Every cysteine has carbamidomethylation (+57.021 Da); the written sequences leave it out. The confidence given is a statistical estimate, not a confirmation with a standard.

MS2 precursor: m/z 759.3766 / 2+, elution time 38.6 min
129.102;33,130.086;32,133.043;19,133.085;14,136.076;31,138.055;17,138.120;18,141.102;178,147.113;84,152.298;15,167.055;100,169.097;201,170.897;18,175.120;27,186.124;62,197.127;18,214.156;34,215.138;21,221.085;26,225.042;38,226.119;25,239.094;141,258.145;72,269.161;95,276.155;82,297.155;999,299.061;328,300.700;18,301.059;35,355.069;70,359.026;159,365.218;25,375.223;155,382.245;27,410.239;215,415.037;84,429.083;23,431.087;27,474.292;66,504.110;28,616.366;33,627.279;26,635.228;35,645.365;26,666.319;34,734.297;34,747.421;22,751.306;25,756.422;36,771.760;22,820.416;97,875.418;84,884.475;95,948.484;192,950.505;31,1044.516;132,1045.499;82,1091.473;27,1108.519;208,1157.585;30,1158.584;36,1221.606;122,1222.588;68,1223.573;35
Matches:
- (+26)-AAQLCGAGM(ox)AAVVEK (probable, 90%)
Modifications: an acetaldehyde adduct on the N-terminus and oxidation on M9
Explained intensity: 60%
Cleavages seen: 10 of 14
Protein match: Hexokinase-1 (Hk1, P17710)
Organism: Mus musculus
Observed mass: 1516.739 Da
Residues the ladder does not order: A1-A2, G6-A7, G8-M9
Fragment ions: 129.102 -> y(1)-H2O | 130.086 -> y(1)-NH3 | 133.043 -> imm. C(cam) | 141.102 -> a(2) | 147.113 -> y(1) | 169.097 -> b(2) | 258.145 -> y(2)-H2O | 269.161 -> a(3) | 276.155 -> y(2) | 297.155 -> b(3) | 375.223 -> y(3) | 382.245 -> a(4) | 410.239 -> b(4) | 474.292 -> y(4) | 616.366 -> y(6) | 666.319 -> y(13)-H2O++ | 756.422 -> y(8)-CH4SO | 820.416 -> y(8) | 948.484 -> y(10) | 1044.516 -> y(11)-CH4SO | 1108.519 -> y(11) | 1221.606 -> y(12)

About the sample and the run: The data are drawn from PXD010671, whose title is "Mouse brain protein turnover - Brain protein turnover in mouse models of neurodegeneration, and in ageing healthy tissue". Sample: Mus musculus. The sample: medium: heavy lysine (13C6-lysine) diet. For digestion, trypsin was used. Instrument = Q Exactive; fragmentation = HCD.